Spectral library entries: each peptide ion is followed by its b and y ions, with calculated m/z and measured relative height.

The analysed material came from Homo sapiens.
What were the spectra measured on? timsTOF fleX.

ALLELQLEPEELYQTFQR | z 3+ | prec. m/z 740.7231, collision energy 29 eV
(303.18) 0.333 <y2>
(421.71) 0.169 <y6²⁺>
(427.26) 0.362 <b4>
(450.25) 0.345 <y3>
(478.25) 0.356 <y7²⁺>
(540.34) 0.282 <b5>
(551.29) 0.480 <y4>
(655.82) 0.723 <y10²⁺>
(668.40) 0.339 <b6>
(679.35) 1.000 <y5>
(776.89) 0.124 <y12²⁺>
(781.48) 0.378 <b7>
(840.92) 0.475 <y13²⁺>
(842.42) 0.893 <y6>
(897.46) 0.277 <y14²⁺>
(910.52) 0.559 <b8>
(955.50) 0.599 <y7>
(961.98) 0.401 <y15²⁺>
(1007.58) 0.192 <b9>
(1018.52) 0.260 <y16²⁺>
(1084.54) 0.277 <y8>
(1136.62) 0.582 <b10>
(1213.58) 0.282 <y9>
(1265.66) 0.316 <b11>
(1310.64) 0.531 <y10>
(1378.75) 0.113 <b12>
(1541.81) 0.164 <b13>

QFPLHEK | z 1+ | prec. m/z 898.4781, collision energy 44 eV
(373.19) 1.000 <b3>
(413.21) 0.966 <y3>
(623.33) 0.795 <b5>
(623.35) 0.443 <y5>
(752.37) 0.557 <b6>

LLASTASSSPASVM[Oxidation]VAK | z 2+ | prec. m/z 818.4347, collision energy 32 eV
(464.25) 0.149 <y4>
(818.43) 0.810 <b9>
(818.44) 1.000 <y8>
(1172.62) 0.479 <b13>
(1489.76) 0.537 <b16>

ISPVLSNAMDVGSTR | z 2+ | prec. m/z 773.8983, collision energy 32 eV
(397.24) 0.461 <b4>
(420.22) 0.528 <y4>
(510.33) 0.876 <b5>
(519.29) 0.921 <y5>
(597.36) 0.697 <b6>
(634.32) 0.820 <y6>
(711.40) 0.562 <b7>
(765.36) 0.641 <y7>
(782.44) 1.000 <b8>
(836.39) 0.146 <y8>
(913.48) 0.281 <b9>
(950.44) 0.483 <y9>
(1028.51) 0.517 <b10>
(1037.47) 0.562 <y10>
(1127.58) 0.348 <b11>
(1150.55) 0.540 <y11>
(1249.62) 0.270 <y12>
(1346.67) 0.730 <y13>
(1433.71) 0.236 <y14>

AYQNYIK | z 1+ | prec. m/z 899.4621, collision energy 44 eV
(235.11) 0.365 <b2>
(363.17) 0.565 <b3>
(423.26) 0.324 <y3>
(477.21) 0.345 <b4>
(537.30) 0.593 <y4>
(640.27) 1.000 <b5>
(665.36) 0.310 <y5>
(753.36) 0.228 <b6>
(828.43) 0.159 <y6>